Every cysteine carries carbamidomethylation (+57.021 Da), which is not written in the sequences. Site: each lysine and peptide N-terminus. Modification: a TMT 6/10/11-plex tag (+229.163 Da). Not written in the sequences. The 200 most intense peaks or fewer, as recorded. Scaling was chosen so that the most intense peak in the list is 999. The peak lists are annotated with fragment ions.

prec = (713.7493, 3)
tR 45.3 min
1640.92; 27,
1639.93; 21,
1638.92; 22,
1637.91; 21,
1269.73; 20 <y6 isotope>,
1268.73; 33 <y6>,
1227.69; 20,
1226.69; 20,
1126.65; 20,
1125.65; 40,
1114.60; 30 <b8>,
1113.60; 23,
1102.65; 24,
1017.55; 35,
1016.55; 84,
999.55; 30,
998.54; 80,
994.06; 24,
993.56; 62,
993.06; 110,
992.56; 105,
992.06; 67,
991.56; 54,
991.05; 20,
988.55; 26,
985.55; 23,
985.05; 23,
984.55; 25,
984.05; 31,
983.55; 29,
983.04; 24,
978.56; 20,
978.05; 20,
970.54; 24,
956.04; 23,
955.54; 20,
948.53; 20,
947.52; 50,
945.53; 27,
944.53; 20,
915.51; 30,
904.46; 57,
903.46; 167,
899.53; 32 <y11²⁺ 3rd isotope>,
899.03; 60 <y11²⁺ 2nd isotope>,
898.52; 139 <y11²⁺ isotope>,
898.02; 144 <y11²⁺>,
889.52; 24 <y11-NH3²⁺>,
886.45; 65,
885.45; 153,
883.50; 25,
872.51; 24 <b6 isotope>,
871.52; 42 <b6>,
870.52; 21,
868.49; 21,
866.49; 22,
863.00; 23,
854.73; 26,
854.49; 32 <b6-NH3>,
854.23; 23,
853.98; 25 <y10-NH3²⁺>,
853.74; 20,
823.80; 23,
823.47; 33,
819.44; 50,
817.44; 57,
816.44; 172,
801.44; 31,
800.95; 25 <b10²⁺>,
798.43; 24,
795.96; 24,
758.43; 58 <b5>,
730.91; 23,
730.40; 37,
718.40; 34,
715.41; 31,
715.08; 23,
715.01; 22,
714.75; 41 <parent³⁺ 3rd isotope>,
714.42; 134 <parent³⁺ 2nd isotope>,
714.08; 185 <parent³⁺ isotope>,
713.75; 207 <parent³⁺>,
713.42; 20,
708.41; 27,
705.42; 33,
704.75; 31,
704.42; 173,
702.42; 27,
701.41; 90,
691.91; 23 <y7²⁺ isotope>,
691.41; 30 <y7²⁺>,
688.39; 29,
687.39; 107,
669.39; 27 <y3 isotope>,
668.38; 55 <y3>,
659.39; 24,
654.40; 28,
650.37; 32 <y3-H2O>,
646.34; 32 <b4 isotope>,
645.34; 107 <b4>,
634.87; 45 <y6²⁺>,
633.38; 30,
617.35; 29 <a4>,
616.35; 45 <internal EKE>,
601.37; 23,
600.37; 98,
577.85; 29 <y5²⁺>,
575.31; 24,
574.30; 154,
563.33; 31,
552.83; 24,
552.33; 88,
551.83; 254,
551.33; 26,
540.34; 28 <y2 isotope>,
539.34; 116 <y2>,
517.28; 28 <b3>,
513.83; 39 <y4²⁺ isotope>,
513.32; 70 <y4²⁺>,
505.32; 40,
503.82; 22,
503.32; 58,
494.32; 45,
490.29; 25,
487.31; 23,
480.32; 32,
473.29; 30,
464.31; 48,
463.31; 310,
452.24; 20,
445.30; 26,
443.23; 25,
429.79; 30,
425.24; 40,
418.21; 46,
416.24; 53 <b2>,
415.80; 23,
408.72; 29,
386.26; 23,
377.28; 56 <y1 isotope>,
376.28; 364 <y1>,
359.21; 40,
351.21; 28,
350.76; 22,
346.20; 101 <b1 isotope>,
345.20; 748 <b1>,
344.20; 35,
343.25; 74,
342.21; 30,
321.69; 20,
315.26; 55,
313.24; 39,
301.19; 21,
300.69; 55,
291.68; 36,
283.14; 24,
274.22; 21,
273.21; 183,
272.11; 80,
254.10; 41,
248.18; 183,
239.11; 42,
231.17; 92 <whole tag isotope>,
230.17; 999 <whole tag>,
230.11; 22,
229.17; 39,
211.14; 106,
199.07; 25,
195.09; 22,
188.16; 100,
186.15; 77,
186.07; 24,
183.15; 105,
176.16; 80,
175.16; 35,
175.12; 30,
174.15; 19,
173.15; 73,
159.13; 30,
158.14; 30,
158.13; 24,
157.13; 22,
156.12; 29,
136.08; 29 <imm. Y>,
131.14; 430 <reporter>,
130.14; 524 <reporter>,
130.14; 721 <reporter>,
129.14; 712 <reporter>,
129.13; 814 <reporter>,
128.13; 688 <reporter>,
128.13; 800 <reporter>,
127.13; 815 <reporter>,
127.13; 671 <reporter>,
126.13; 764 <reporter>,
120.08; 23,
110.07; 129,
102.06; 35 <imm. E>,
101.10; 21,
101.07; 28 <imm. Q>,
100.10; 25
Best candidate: N(deam)ATQILNEKEYK - near certain, 99%
Modifications: deamidation on N1
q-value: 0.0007
Neutral mass: 2138.226 Da

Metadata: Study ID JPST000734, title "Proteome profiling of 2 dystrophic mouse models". Derived from Mus musculus. Sample details: strain: C57BL/6 background; material: tibialis anterior muscle; health: mixed: healthy and Duchenne muscular dystrophy models; time: 16 weeks of age; multiplexed genotypes: wild type, mdx, mdx52 (3 mice each); fraction: IEF fraction 59. Enzyme: trypsin. Acquired on Q Exactive with HCD.